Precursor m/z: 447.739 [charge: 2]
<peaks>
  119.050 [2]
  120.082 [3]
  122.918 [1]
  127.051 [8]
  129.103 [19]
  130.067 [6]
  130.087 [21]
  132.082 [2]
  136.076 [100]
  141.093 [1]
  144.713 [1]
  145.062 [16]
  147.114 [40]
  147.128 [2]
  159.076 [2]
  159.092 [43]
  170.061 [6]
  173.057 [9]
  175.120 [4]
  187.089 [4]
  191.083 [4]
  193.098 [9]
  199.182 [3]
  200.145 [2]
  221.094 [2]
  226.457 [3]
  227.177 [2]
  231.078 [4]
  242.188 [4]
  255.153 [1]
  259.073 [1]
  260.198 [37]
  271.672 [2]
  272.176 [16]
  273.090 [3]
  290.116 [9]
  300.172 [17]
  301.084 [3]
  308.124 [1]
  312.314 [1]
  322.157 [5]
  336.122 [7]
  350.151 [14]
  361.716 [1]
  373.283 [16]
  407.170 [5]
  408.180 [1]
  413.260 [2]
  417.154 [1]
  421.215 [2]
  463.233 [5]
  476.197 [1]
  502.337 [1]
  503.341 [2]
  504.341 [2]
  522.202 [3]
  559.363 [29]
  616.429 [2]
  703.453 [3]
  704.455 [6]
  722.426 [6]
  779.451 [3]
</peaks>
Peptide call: DGYWILK
Reliability: 0.99
Other contenders: nothing close
Molecular formula: C44H63N9O11; Calculated monoisotopic mass: 893.4647 Da; Bond coverage: 6 of 6; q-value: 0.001; Neutral mass: 893.463 Da
Explained peaks:
129.103  y1-H2O
130.087  y1-NH3
136.076  immonium Y
145.062  a2
147.114  y1
159.092  immonium W
173.057  b2
193.098  GY-CO internal
199.182  IL-CO internal
221.094  GY internal
227.177  IL internal
242.188  y2-H2O
260.198  y2
271.672  y4-NH3(2+)
272.176  WI-CO internal
300.172  WI internal
308.124  a3
322.157  YW-CO internal
336.122  b3
350.151  YW internal
361.716  y5(2+)
373.283  y3
463.233  YWI internal
522.202  b4
559.363  y4
722.426  y5
779.451  y6

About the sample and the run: The proteins had been digested by trypsin. The method of fragmentation was HCD.